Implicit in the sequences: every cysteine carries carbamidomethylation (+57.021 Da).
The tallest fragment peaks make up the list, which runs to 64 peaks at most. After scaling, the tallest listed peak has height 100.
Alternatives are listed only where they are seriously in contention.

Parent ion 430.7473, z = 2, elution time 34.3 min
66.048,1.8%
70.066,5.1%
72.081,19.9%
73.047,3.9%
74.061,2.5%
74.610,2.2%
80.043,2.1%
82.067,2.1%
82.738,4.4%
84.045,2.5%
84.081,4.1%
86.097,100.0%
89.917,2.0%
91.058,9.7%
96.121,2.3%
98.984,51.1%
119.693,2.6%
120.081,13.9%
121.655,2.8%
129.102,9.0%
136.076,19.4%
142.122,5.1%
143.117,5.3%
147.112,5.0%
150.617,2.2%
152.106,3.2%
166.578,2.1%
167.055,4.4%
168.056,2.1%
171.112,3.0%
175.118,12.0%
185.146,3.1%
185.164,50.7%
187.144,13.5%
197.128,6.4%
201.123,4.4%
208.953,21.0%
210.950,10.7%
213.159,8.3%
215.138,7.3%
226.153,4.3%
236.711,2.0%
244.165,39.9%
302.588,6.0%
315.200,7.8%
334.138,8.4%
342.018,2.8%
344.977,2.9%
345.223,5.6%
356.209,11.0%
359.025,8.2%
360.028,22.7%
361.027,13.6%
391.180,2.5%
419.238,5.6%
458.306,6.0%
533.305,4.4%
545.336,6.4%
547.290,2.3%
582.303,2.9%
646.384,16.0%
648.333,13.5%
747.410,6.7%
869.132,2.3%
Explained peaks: y1 +K = 147.112, y2 +P = 244.165, y3 +A = 315.200, y5 +AF = 533.305, y6 +D = 648.333, b2 +LV = 213.159, y1-H2O = 129.102, y2-H2O = 226.153, a2 = 185.164, DAF internal = 334.138, Imm-P = 70.066, Imm-V = 72.081, Imm-K-NH3 = 84.081, Imm-L/I = 86.097, Imm-F = 120.081
Peptide: LVDAFAPK, near certain, 99%
PTMs: none; Monoisotopic mass: 859.4804 Da; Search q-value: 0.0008; Species: Aspergillus brasiliensis; Neutral mass: 859.480 Da

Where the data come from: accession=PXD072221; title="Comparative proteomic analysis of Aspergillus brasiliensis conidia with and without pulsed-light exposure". Organism: Aspergillus brasiliensis CBS 101740. Conditions of this sample: strain: CBS 101740; material: conidia; treatment: untreated control; dose: 0 J/cm2. Digestion enzyme: trypsin. Instrument for these spectra: Q Exactive HF.